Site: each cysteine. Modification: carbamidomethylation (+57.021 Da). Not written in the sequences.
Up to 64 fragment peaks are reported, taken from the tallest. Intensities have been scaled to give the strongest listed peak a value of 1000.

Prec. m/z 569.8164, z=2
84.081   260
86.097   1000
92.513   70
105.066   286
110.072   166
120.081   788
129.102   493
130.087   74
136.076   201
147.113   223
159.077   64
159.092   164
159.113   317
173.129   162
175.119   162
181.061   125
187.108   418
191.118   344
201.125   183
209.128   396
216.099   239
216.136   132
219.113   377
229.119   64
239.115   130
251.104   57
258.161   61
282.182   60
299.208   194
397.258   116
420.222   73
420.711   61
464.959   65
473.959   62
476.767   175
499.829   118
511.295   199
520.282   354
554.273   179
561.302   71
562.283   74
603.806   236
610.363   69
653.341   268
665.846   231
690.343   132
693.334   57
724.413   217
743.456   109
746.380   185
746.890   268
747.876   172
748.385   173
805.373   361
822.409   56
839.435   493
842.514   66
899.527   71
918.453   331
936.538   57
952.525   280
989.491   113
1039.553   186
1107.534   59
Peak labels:
m/z 84.08: immonium K-NH3
m/z 86.10: immonium L/I
m/z 110.07: immonium H
m/z 129.10: y1-H2O
m/z 130.09: y1-NH3
m/z 147.11: y1
m/z 159.11: a2
m/z 187.11: b2
m/z 282.18: b3-H2O
m/z 397.26: y3
m/z 420.22: y7²⁺
m/z 476.77: y8²⁺
m/z 511.30: y4
m/z 520.28: y9²⁺
m/z 561.30: p-NH3²⁺
m/z 610.36: y5
m/z 724.41: y6
m/z 822.41: y7-NH3
m/z 839.44: y7
m/z 952.53: y8
m/z 1039.55: y9
Best hit: VSLDNVNHLK 99%
Mods: none | Monoisotopic mass: 1137.6142 Da | Error: +3.5 ppm | Bonds covered: 8 of 9 | Precursor neutral mass: 1137.618 Da | Stretches of unproven order: H8-L9

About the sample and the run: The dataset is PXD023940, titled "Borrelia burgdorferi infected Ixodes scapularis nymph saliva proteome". Experimental condition: organism: Ixodes scapularis; material: saliva. Peptides were produced with trypsin as the protease. The peptides were measured on Q Exactive.